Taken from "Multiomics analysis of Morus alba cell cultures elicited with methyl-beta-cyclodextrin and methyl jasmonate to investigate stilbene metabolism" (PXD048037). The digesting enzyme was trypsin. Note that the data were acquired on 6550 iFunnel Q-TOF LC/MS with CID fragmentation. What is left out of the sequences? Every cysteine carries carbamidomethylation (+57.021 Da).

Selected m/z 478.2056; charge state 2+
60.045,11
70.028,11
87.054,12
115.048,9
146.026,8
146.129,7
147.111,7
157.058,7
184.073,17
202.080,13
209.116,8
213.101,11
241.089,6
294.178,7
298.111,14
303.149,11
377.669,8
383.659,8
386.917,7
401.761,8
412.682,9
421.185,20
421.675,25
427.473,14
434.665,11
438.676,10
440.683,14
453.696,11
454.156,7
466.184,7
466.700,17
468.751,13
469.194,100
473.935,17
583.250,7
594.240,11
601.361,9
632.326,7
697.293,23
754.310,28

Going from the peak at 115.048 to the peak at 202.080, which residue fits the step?
Gap 87.032: serine (S), residue mass 87.032.

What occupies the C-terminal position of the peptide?
Residue: lysine (K).

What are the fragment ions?
147.111	y1+ +K
294.178	y2+ +F
583.250	y4+ +EC
697.293	y6+ +GG
754.310	y7+ +G
115.048	b2+ +GG
202.080	b3+ +S
440.683	y9-H2O++
184.073	b3-H2O+
241.089	b4-H2O+
298.111	b5-H2O+
87.054	a2+
469.194	p-H2O++
60.045	immonium S

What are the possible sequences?
GGSGGGECFK, probability 90%

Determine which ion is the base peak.
The signal at m/z 469.194 corresponds to p-H2O++, namely the whole peptide after loss of water.

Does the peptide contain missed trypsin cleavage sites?
It has none.